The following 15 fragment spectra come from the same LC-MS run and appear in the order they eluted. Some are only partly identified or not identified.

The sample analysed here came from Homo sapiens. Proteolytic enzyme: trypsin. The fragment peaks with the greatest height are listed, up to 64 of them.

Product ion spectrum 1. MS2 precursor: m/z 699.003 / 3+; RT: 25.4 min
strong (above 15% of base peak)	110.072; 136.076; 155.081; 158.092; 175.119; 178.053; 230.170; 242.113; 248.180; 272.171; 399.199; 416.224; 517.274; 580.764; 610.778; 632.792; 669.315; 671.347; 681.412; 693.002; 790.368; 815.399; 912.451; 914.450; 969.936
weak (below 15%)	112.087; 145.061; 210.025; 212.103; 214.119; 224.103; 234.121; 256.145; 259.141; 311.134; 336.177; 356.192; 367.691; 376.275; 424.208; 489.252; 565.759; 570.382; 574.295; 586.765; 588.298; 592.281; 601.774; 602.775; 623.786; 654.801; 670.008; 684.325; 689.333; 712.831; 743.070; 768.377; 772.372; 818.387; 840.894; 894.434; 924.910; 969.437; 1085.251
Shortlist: no reliable match

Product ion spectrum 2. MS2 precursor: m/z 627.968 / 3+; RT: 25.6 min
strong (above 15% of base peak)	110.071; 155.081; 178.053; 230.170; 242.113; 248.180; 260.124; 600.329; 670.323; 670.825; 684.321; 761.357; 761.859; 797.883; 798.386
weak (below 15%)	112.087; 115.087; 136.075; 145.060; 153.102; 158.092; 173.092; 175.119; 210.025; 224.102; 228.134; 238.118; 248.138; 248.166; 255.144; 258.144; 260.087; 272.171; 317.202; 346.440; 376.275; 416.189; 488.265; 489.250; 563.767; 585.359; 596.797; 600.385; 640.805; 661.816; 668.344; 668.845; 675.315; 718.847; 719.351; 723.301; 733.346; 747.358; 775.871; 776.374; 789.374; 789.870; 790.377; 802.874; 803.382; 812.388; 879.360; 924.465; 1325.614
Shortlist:
1. [TMT6plex]-SGDRSGYSSPGSPGTPGS (fair)
Annotated peaks: 260.124 [y3]; 317.202 [b1]; 489.250 [b3]; 563.767 [b9(2+)]; 640.805 [b11(2+)]; 684.321 [b12(2+)]; 761.357 [b14(2+)]; 145.060 [y2-H2O]; 242.113 [y3-H2O]; 675.315 [b12-H2O(2+)]; 802.874 [b15-H2O(2+)]; 416.189 [int GDRS]; 112.087 [imm(R-NH3)]; 136.075 [imm(Y)]; 230.170 [cleaved tag]; 761.859 [b14(2+)+i]; 803.382 [b15-H2O(2+)+i]

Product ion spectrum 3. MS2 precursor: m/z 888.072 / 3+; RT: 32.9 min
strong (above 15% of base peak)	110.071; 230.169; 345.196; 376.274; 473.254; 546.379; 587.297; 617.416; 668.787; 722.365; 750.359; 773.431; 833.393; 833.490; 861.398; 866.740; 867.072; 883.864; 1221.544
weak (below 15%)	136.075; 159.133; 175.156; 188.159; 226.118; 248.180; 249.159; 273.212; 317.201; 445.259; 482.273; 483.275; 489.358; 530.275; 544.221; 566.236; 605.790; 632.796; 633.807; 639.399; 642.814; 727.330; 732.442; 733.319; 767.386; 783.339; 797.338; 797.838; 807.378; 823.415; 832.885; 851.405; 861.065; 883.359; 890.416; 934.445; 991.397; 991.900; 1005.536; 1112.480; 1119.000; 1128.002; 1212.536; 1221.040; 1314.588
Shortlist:
1. [TMT6plex]-DQGGYTM[Oxidation]HQDQEGDTDAGLK[TMT6plex], carrying a sodium ion in place of a proton (+21.982 Da) at an undetermined site (good)
Annotated peaks: 376.274 [y1]; 489.358 [y2]; 546.379 [y3]; 617.416 [y4]; 732.442 [y5]; 833.490 [y6]; 642.814 [y10(2+)]; 832.885 [y13(2+)]; 345.196 [b1]; 473.254 [b2]; 530.275 [b3]; 587.297 [b4]; 750.359 [b5]; 851.405 [b6]; 633.807 [y10-H2O(2+)]; 833.393 [b6-H2O]; 934.445 [b7-CH4SO]; 1314.588 [b10-CH4SO]; 317.201 [a1]; 445.259 [a2]; 722.365 [a5]; 823.415 [a6]; 866.740 [parent-CH4SO(3+)]; 110.071 [imm(H)]; 136.075 [imm(Y)]; 230.169 [cleaved tag]

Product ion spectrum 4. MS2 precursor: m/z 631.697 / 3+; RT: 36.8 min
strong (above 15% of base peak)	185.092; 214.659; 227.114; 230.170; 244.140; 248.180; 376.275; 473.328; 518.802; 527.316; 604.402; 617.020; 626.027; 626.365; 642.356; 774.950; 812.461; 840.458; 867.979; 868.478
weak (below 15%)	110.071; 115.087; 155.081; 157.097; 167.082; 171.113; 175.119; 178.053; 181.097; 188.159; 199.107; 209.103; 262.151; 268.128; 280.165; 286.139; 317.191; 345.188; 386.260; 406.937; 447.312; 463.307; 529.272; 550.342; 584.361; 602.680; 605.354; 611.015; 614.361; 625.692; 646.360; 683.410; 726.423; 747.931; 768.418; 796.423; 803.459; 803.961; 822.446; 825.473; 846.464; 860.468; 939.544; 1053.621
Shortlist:
1. SRTPSLPTPPTREPK[TMT6plex] (firm)
Annotated peaks: 376.275 [y1]; 473.328 [y2]; 1053.621 [y7]; 527.316 [y7(2+)]; 626.365 [y9(2+)]; 726.423 [y11(2+)]; 774.950 [y12(2+)]; 825.473 [y13(2+)]; 244.140 [b2]; 345.188 [b3]; 529.272 [b5]; 642.356 [b6]; 840.458 [b8]; 646.360 [b12(2+)]; 584.361 [y3-H2O]; 939.544 [y6-NH3]; 518.802 [y7-NH3(2+)]; 227.114 [b2-NH3]; 822.446 [b8-H2O]; 317.191 [a3]; 614.361 [a6]; 812.461 [a8]; 625.692 [parent-H2O(3+)]; 626.027 [parent-NH3(3+)]; 157.097 [int PS-CO]; 167.082 [int PS-H2O]; 171.113 [int TP-CO]; 181.097 [int TP-H2O]; 185.092 [int PS]; 199.107 [int TP]; 268.128 [int TPS-H2O]; 286.139 [int TPS]; 230.170 [cleaved tag]

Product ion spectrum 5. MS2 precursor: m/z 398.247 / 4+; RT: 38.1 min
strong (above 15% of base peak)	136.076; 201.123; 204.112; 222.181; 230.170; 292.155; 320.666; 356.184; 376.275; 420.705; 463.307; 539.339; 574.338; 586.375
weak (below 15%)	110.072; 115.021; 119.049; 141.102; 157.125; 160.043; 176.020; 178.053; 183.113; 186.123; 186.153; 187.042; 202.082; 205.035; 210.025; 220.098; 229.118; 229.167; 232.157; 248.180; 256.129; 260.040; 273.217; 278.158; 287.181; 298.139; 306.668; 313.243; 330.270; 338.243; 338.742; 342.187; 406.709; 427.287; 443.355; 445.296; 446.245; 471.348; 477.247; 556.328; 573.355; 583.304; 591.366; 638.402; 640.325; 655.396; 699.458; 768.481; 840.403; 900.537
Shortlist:
1. K[TMT6plex]LDLSNVQSK[TMT6plex] (good)
Annotated peaks: 376.275 [y1]; 463.307 [y2]; 232.157 [y2(2+)]; 591.366 [y3]; 471.348 [b2]; 586.375 [b3]; 699.458 [b4]; 900.537 [b6]; 445.296 [y2-H2O]; 573.355 [y3-H2O]; 574.338 [y3-NH3]; 287.181 [y3-H2O(2+)]; 768.481 [b5-H2O]; 330.270 [a1]; 443.355 [a2]; 230.170 [cleaved tag]

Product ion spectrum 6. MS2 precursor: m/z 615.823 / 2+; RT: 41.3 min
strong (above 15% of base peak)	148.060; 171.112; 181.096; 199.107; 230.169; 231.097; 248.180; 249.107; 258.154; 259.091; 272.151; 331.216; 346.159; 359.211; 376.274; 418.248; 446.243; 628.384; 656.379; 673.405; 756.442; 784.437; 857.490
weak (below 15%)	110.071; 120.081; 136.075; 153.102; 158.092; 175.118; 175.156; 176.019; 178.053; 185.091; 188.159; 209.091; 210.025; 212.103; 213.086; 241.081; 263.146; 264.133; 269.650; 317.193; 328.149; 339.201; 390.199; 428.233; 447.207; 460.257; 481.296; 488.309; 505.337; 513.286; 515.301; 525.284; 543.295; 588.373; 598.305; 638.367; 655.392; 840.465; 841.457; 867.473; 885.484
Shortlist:
1. [TMT6plex]-ESPLQTPTE (firm)
Annotated peaks: 148.060 [y1]; 249.107 [y2]; 346.159 [y3]; 447.207 [y4]; 359.211 [b1]; 446.243 [b2]; 543.295 [b3]; 656.379 [b4]; 784.437 [b5]; 885.484 [b6]; 231.097 [y2-H2O]; 328.149 [y3-H2O]; 428.233 [b2-H2O]; 525.284 [b3-H2O]; 638.367 [b4-H2O]; 867.473 [b6-H2O]; 331.216 [a1]; 418.248 [a2]; 515.301 [a3]; 628.384 [a4]; 756.442 [a5]; 857.490 [a6]; 171.112 [int TP-CO]; 181.096 [int TP-H2O]; 185.091 [int SP]; 199.107 [int TP]; 339.201 [int PLQ]; 230.169 [cleaved tag]

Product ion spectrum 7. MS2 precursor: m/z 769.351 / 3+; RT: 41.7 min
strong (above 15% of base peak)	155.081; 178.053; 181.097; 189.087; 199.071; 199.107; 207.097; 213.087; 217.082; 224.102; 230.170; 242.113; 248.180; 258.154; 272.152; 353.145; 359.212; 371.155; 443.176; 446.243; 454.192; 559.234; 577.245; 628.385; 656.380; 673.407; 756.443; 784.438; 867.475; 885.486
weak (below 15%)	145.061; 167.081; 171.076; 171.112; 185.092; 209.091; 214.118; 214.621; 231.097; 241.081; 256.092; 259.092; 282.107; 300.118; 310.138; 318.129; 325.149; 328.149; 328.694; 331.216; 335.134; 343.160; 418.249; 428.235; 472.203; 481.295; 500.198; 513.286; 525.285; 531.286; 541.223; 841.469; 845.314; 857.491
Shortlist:
1. [TMT6plex]-ESPLQTPTEDGSEEPGSETS (good)
Annotated peaks: 207.097 [y2]; 577.245 [y6]; 359.212 [b1]; 446.243 [b2]; 656.380 [b4]; 784.438 [b5]; 885.486 [b6]; 189.087 [y2-H2O]; 318.129 [y3-H2O]; 559.234 [y6-H2O]; 428.235 [b2-H2O]; 525.285 [b3-H2O]; 867.475 [b6-H2O]; 331.216 [a1]; 418.249 [a2]; 628.385 [a4]; 756.443 [a5]; 857.491 [a6]; 145.061 [int GS]; 155.081 [int PG]; 167.081 [int SP-H2O]; 171.112 [int TP-CO]; 181.097 [int TP-H2O]; 185.092 [int SP]; 199.071 [int SE-H2O]; 199.107 [int TP]; 213.087 [int TE-H2O]; 217.082 [int SE]; 224.102 [int PGS-H2O]; 231.097 [int TE]; 241.081 [int EE-H2O]; 242.113 [int PGS]; 259.092 [int EE]; 310.138 [int PTE-H2O]; 328.149 [int PTE]; 371.155 [int EPGS]; 443.176 [int PTED]; 472.203 [int PGSET]; 500.198 [int PTEDG]; 230.170 [cleaved tag]

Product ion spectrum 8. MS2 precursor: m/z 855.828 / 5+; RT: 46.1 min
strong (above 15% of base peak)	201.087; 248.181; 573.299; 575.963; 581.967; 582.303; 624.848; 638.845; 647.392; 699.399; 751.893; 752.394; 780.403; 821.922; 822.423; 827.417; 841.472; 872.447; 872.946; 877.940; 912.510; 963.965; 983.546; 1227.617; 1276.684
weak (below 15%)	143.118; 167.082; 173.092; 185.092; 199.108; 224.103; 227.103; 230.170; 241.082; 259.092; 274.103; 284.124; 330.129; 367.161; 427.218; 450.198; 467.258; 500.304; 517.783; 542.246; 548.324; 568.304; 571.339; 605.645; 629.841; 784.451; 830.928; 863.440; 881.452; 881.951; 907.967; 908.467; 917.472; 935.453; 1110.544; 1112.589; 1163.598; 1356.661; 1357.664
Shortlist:
1. GVEFPMADLDALSPIHTPQRSVPEVDPAATM[Oxidation]PRSQSQQR (speculative)
2. GVEFPM[Oxidation]ADLDALSPIHTPQRSVPEVDPAATMPRSQSQQR (speculative)
3. [TMT6plex]-LYVM[Oxidation]EMSDK[TMT6plex]PGEHELGEPEVRYVAGMHGNEALGR (speculative)
Annotated peaks for the first candidate: 863.440 [b24(3+)]; 872.447 [y7-NH3]

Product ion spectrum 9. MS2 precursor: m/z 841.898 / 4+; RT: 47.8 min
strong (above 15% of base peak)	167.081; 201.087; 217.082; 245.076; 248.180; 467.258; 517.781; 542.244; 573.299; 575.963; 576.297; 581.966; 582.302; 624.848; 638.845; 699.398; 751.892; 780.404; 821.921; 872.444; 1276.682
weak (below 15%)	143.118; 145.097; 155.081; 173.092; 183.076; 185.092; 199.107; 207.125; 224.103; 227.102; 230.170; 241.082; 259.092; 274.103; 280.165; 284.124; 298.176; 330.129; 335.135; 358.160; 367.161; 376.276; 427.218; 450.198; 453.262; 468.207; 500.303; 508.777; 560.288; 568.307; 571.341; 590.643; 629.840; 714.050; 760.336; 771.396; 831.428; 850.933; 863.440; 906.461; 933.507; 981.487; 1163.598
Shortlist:
1. [TMT6plex]-QAAAQPHTEIPEGTTAEEAGIGDTPSLEDEA (good)
Annotated peaks: 760.336 [y7]; 500.303 [b3]; 571.341 [b4]; 699.398 [b5]; 933.507 [b7]; 467.258 [b7(2+)]; 517.781 [b8(2+)]; 1163.598 [b9]; 582.302 [b9(2+)]; 1276.682 [b10]; 638.845 [b10(2+)]; 751.892 [b12(2+)]; 780.404 [b13(2+)]; 981.487 [b17(2+)]; 201.087 [y2-H2O]; 508.777 [b8-H2O(2+)]; 573.299 [b9-H2O(2+)]; 629.840 [b10-H2O(2+)]; 771.396 [b13-H2O(2+)]; 821.921 [b14-H2O(2+)]; 872.444 [b15-H2O(2+)]; 145.097 [int TA-CO]; 155.081 [int TA-H2O]; 167.081 [int PS-H2O]; 173.092 [int TA]; 185.092 [int PS]; 199.107 [int TP]; 217.082 [int DT]; 227.102 [int PE]; 241.082 [int EE-H2O]; 245.076 [int ED]; 259.092 [int EE]; 274.103 [int GDT]; 280.165 [int PSL-H2O]; 284.124 [int PEG]; 298.176 [int PSL]; 330.129 [int AEE]; 358.160 [int LED]; 427.218 [int PSLE]; 542.244 [int PSLED]; 230.170 [cleaved tag]

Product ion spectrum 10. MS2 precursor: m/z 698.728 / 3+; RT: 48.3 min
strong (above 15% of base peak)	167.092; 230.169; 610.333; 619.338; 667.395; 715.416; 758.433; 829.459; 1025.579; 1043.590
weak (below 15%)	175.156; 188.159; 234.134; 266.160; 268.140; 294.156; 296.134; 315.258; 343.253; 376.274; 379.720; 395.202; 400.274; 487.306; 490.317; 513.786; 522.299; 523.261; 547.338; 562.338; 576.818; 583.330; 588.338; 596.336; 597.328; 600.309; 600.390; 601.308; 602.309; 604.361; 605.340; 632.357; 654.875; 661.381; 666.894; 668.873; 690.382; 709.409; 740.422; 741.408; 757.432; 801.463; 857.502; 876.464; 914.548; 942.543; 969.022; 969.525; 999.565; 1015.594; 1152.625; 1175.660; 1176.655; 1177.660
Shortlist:
1. [TMT6plex]-IGSLDNITH[Carbamidomethyl]VPGGGNK[TMT6plex] (good)
Annotated peaks: 376.274 [y1]; 490.317 [y2]; 547.338 [y3]; 604.361 [y4]; 661.381 [y5]; 758.433 [y6]; 379.720 [y6(2+)]; 857.502 [y7]; 1152.625 [y9]; 576.818 [y9(2+)]; 690.382 [y11(2+)]; 876.464 [y15(2+)]; 343.253 [b1]; 400.274 [b2]; 487.306 [b3]; 600.390 [b4]; 715.416 [b5]; 829.459 [b6]; 942.543 [b7]; 1043.590 [b8]; 619.338 [b9(2+)]; 668.873 [b10(2+)]; 741.408 [y6-NH3]; 1025.579 [b8-H2O]; 610.333 [b9-H2O(2+)]; 315.258 [a1]; 801.463 [a6]; 914.548 [a7]; 1015.594 [a8]; 266.160 [int H[Carbamidomethyl]V-CO]; 268.140 [int TH[Carbamidomethyl]-CO]; 294.156 [int H[Carbamidomethyl]V]; 296.134 [int TH[Carbamidomethyl]]; 395.202 [int TH[Carbamidomethyl]V]; 523.261 [int NITH[Carbamidomethyl]]; 230.169 [cleaved tag]

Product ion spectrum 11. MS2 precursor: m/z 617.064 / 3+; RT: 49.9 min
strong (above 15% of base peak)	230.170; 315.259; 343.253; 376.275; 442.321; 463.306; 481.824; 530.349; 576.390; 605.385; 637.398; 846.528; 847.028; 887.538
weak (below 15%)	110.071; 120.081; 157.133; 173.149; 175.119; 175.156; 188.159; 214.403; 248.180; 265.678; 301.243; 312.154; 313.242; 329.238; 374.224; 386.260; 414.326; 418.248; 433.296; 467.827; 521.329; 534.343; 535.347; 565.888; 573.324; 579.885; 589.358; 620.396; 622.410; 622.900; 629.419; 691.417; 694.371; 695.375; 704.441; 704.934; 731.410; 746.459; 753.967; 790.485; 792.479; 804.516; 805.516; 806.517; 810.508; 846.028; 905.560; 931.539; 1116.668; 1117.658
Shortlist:
1. [TMT6plex]-IVYK[TMT6plex]PVDLSK[TMT6plex] (firm)
Annotated peaks: 376.275 [y1]; 463.306 [y2]; 576.390 [y3]; 691.417 [y4]; 790.485 [y5]; 887.538 [y6]; 622.900 [y7(2+)]; 753.967 [y9(2+)]; 343.253 [b1]; 442.321 [b2]; 605.385 [b3]; 481.824 [b4(2+)]; 530.349 [b5(2+)]; 579.885 [b6(2+)]; 637.398 [b7(2+)]; 315.259 [a1]; 414.326 [a2]; 312.154 [int PVD]; 521.329 [int YK[TMT6plex]]; 620.396 [int VYK[TMT6plex]]; 230.170 [cleaved tag]

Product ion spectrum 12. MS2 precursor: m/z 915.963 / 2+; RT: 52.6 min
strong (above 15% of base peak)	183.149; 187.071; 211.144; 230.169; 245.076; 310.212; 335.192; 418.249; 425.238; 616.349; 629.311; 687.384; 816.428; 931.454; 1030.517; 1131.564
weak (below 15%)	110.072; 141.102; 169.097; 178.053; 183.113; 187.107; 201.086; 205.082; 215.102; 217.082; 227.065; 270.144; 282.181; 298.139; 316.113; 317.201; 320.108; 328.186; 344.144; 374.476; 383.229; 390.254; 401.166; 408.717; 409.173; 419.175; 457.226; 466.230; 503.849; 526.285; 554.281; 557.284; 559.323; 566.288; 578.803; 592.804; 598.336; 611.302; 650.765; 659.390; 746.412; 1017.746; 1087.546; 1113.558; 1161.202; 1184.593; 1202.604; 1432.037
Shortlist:
1. [TMT6plex]-STPTAEDVTAPLVDEG (firm)
Annotated peaks: 205.082 [y2]; 320.108 [y3]; 419.175 [y4]; 629.311 [y6]; 317.201 [b1]; 418.249 [b2]; 616.349 [b4]; 687.384 [b5]; 816.428 [b6]; 931.454 [b7]; 1030.517 [b8]; 1131.564 [b9]; 1202.604 [b10]; 187.071 [y2-H2O]; 401.166 [y4-H2O]; 611.302 [y6-H2O]; 598.336 [b4-H2O]; 1113.558 [b9-H2O]; 1184.593 [b10-H2O]; 390.254 [a2]; 659.390 [a5]; 141.102 [int AP-CO]; 169.097 [int AP]; 183.149 [int PL-CO]; 187.107 [int DV-CO]; 201.086 [int AE]; 211.144 [int PL]; 215.102 [int DV]; 217.082 [int ED-CO]; 227.065 [int ED-H2O]; 245.076 [int ED]; 270.144 [int PTA]; 282.181 [int APL]; 310.212 [int PLV]; 316.113 [int AED]; 328.186 [int LVD]; 344.144 [int EDV]; 383.229 [int TAPL]; 425.238 [int PLVD]; 457.226 [int LVDE]; 554.281 [int PLVDE]; 230.169 [cleaved tag]

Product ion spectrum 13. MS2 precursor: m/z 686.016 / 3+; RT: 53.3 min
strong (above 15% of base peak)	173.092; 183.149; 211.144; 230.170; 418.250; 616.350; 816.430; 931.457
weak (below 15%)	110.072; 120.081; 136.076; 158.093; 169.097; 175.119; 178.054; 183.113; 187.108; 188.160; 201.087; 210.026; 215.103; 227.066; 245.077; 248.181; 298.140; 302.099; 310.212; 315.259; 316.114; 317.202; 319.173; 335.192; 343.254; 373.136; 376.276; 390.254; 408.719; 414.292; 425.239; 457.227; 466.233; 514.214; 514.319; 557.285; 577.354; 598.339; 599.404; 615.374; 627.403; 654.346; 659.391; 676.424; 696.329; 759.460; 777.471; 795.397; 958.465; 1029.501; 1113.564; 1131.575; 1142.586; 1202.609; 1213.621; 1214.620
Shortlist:
1. [TMT6plex]-STPTAEDVTAPLVDEGAPG (good)
Annotated peaks: 173.092 [y2]; 317.202 [b1]; 418.250 [b2]; 616.350 [b4]; 816.430 [b6]; 931.457 [b7]; 1131.575 [b9]; 1202.609 [b10]; 598.339 [b4-H2O]; 1113.564 [b9-H2O]; 390.254 [a2]; 302.099 [int DEG]; 310.212 [int PLV]; 316.114 [int AED]; 373.136 [int DEGA]; 425.239 [int PLVD]; 457.227 [int LVDE]; 514.214 [int PTAED]; 230.170 [cleaved tag]

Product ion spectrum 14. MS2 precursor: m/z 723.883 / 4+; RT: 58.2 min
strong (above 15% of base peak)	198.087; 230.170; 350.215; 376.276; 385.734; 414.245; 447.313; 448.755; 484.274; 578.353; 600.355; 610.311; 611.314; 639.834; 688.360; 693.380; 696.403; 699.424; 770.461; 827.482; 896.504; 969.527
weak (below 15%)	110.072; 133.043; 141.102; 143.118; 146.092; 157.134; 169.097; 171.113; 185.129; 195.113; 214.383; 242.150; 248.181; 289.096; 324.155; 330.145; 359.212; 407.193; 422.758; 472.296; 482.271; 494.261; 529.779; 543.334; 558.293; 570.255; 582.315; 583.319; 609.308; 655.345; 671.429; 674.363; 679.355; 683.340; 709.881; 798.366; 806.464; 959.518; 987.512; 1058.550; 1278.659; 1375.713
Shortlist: not identified

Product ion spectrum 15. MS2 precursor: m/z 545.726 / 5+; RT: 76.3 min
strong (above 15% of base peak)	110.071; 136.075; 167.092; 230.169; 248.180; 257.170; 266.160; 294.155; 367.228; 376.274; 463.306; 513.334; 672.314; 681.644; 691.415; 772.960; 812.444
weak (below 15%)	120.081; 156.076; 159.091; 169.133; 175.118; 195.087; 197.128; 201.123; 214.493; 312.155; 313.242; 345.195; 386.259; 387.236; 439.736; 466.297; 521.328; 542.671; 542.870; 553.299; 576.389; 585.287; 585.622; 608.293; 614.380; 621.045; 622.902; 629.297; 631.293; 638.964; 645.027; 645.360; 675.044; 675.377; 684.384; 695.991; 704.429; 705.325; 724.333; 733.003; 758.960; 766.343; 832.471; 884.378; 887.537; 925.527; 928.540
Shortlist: unassigned